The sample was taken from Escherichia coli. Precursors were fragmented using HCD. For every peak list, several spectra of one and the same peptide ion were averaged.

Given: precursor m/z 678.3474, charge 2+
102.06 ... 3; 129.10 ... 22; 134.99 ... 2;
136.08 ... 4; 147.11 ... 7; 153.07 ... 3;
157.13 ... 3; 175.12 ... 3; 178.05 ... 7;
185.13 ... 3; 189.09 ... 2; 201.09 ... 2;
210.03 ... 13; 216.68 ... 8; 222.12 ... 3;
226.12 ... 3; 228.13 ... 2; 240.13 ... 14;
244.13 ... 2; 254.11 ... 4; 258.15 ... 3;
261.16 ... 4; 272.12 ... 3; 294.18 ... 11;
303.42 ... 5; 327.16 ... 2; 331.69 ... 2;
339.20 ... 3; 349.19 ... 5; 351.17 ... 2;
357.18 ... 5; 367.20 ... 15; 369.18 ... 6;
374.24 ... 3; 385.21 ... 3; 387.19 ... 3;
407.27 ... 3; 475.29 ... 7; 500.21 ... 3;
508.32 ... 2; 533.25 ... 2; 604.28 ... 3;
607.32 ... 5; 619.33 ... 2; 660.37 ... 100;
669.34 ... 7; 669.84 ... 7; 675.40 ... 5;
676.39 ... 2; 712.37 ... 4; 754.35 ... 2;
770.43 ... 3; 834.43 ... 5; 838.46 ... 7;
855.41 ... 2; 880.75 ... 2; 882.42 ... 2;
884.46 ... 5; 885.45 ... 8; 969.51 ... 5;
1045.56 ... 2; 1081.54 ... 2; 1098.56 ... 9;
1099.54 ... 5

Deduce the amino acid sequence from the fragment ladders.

Converting the precursor at m/z 678.3474 (2+) to neutral mass gives 1354.680 Da.

The y-ion series, read from the C-terminus, with a start of 19.018 (water plus a proton):
y1 147.11: +128.09 = K
y2 261.16: +114.05 = N
y3 374.24: +113.08 = L/I
y4 475.29: +101.05 = T
y6 675.40: +200.11 = a gap that fits L/I + S, or T + V (order open)
y7 838.46: +163.06 = Y
y8 969.51: +131.05 = M
y9 1098.56: +129.05 = E
MH+ minus the last y ion: 257.13 = a gap that fits A + W, or E + K (order open)

b series, N-terminal end first, starting from the mass of a proton (1.007):
b2 258.15: +257.14 = a gap that fits E + K, or R + T (order open)
b3 387.19: +129.04 = E

What the steps support is (257.14 Da)EMY(200.11 Da)TLNK; they leave the rest open. Read L as L or I.

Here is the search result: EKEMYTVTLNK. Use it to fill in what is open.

Gap 257.14 -> EK (257.138)
Gap 200.11 -> TV (200.116)
The peptide's calculated mass is 1354.680 Da.

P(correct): 0.99
Identified fragments: y1-H2O (129.10), b2-H2O (240.13), y9 (1098.56), y7 (838.46), parent-NH3 2+ (669.84), y4 (475.29), parent-H2O 2+ (669.34), y1 (147.11), b3-H2O (369.18), y8 (969.51), y6 (675.40), y2 (261.16), imm(Y) (136.08), y3 (374.24), b3 (387.19), b2 (258.15), a1 (102.06), y2-NH3 (244.13), y6 isotope (676.39)